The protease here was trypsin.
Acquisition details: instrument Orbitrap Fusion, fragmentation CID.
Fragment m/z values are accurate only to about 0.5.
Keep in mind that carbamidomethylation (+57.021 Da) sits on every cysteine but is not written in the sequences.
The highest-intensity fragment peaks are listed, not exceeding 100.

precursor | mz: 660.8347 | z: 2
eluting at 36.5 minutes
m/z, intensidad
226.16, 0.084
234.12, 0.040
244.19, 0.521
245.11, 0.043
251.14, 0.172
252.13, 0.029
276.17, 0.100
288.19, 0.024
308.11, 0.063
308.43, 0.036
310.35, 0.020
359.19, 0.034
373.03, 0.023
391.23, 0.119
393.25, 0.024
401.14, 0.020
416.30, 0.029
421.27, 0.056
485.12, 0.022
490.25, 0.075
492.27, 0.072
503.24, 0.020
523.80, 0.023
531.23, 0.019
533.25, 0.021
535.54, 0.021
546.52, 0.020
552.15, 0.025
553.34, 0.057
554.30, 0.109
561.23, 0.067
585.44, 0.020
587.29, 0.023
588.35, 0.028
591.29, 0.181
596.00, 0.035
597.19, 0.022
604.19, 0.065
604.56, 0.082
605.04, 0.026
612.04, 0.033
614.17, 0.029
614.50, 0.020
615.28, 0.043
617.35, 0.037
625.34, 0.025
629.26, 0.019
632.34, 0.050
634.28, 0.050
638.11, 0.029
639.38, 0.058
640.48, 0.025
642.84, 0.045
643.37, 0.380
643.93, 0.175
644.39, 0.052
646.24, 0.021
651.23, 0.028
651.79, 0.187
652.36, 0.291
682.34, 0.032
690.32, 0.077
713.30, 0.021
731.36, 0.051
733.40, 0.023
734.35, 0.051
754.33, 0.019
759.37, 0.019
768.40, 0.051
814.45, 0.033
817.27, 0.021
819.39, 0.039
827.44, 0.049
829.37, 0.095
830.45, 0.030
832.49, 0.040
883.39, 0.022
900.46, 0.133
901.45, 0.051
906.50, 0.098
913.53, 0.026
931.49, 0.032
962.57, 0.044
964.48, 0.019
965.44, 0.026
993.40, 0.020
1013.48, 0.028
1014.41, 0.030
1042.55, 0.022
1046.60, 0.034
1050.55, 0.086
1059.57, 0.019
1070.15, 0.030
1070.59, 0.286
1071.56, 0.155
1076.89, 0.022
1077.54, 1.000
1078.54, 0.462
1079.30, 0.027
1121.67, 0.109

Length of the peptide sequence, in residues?
Peptide length = 12 residues.

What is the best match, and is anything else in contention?
IHGIAFEGHDPK
Probability correct: 99%

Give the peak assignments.
226.16 is y2-H2O+; 244.19 is y2+; 251.14 is b2+; 308.11 is b3+; 359.19 is y3+; 393.25 is a4+; 421.27 is b4+; 492.27 is b5+; 553.34 is y5+; 604.56 is y11++; 639.38 is b6+; 640.48 is b6+ isotope; 651.79 is precursor-H2O++; 682.34 is y6+; 768.40 is b7+; 829.37 is y7+; 830.45 is y7+ isotope; 883.39 is y8-NH3+; 900.46 is y8+; 901.45 is y8+ isotope; 962.57 is b9+; 1013.48 is y9+; 1059.57 is b10-H2O+; 1070.59 is y10+; 1071.56 is y10+ isotope; 1077.54 is b10+; 1078.54 is b10+ isotope

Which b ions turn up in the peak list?
b2, b3, b4, b5, b6, b7, b9 and b10.

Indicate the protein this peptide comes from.
Glycerol-3-phosphate dehydrogenase [NAD(+)] (AB1Y20_003478, A0AB34JF36), residues 368 to 379.